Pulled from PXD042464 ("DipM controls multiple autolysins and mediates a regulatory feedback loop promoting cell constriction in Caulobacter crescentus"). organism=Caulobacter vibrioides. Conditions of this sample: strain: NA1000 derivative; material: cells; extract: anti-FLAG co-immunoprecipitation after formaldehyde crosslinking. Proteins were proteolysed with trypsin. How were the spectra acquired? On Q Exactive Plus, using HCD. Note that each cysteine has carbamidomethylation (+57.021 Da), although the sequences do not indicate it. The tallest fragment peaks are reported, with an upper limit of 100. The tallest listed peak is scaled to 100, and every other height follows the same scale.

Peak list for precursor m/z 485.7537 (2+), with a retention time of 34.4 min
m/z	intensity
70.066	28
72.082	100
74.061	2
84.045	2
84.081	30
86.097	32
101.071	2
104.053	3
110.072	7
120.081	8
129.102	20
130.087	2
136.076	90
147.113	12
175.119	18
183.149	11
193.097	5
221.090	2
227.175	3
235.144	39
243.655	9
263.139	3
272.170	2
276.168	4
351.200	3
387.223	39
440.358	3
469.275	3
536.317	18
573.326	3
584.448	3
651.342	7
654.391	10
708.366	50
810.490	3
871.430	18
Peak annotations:
- 175.119: y1
- 536.317: y4
- 651.342: y5
- 708.366: y6
- 871.430: y7
- 263.139: b2
- 235.144: a2
- 193.097: internal YG-CO
- 221.090: internal YG
- 72.082: V immonium
- 74.061: T immonium
- 86.097: L/I immonium
- 120.081: F immonium
- 136.076: Y immonium
Suggested sequence: VYGDFTLR, probability 99%
Chemical formula: C45H67N11O13; Calculated mass: 969.4920 Da; Precursor error: +0.9 ppm; Intensity explained: 66%; Cleavages seen: 5 of 7; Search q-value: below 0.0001; Organism: Caulobacter vibrioides; Order taken from the database: F5-L7